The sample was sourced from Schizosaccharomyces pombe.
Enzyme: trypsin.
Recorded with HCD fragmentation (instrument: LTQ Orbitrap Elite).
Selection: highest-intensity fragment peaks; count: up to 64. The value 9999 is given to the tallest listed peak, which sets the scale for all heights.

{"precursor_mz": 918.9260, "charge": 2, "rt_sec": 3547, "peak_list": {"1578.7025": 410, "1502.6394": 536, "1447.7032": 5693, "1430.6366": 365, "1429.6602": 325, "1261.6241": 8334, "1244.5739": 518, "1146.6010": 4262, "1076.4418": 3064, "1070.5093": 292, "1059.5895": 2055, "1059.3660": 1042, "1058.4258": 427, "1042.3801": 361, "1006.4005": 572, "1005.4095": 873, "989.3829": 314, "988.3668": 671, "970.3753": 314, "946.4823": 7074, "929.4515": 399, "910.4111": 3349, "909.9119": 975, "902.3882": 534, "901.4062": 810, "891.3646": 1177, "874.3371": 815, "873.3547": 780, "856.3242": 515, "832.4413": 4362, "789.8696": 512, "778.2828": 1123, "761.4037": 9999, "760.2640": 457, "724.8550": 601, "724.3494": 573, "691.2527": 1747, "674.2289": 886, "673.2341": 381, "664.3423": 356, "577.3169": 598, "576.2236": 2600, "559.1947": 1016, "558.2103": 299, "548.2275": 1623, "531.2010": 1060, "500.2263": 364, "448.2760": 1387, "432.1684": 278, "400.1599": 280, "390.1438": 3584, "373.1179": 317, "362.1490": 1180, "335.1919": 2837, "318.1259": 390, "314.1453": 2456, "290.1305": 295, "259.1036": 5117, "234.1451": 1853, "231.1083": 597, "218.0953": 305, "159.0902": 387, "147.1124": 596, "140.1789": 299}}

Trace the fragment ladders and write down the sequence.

The precursor at m/z 918.9260, charge 2+, has a neutral mass of 1835.837 Da.

The y series is read from the C-terminus and starts from water plus a proton (19.018):
y1 147.1124: +128.0946 = K
y2 234.1451: +87.0327 = S
y3 335.1919: +101.0468 = T
y4 448.2760: +113.0841 = L/I
y5 577.3169: +129.0409 = E
y6 664.3423: +87.0254 = S
y7 761.4037: +97.0614 = P
y8 832.4413: +71.0376 = A
y9 946.4823: +114.0410 = N
y11 1146.6010: +200.1187 = maybe L/I + S, or T + V; order not shown
y12 1261.6241: +115.0231 = D
y13 1447.7032: +186.0791 = W
Interval from the last y ion to the full peptide (MH+): 389.14 = an open gap

The b ladder begins at 1.007 (a proton) and is read from the N-terminus:
b(n) 259.1036: +258.0963 = a gap consistent with E + E
b(n) 390.1438: +131.0402 = M
b(n) 576.2236: +186.0798 = W
b(n) 691.2527: +115.0291 = D
b(n) 778.2828: +87.0301 = S
b(n) 891.3646: +113.0818 = L/I
b(n) 1005.4095: +114.0449 = N
b(n) 1076.4418: +71.0323 = A
b(n) 1502.6394: +426.1976 = an open gap
Taking water and the last b ion from MH+ leaves 316.19 = an open gap

So far the sequence reads [gap 258.0963]MWDSLNAPSELTSK, with masses in place of the unread parts. I and L are not distinguished.

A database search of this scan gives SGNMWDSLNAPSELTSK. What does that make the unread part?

258.0963 Da is SGN, whose residues add up to 258.096.
The whole peptide comes to 1835.836 Da, against 1835.837 measured.

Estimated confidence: firm, 99%
Ion assignments: y1 147.1124, imm. W 159.0902, a3 231.1083, y2 234.1451, b3 259.1036, internal-MW-CO 290.1305, internal-MW 318.1259, y3 335.1919, a4 362.1490, b4-NH3 373.1179, b4 390.1438, internal-NMW 432.1684, y4 448.2760, a5 548.2275, b5-H2O 558.2103, b5-NH3 559.1947, b5 576.2236, y5 577.3169, y6 664.3423, b6-H2O 673.2341, b6-NH3 674.2289, b6 691.2527, y13 2+ 724.3494, y13 2+ isotope 724.8550, b7-H2O 760.2640, y7 761.4037, b7 778.2828, y14 2+ 789.8696, y8 832.4413, b8-H2O 873.3547, b8-NH3 874.3371, b8 891.3646, precursor-H2O 2+ 909.9119, precursor-NH3 2+ 910.4111, y9-NH3 929.4515, y9 946.4823, b9 1005.4095, b10-H2O 1058.4258, b10 1076.4418, y11 1146.6010, y12 1261.6241, y13 1447.7032, b14 1502.6394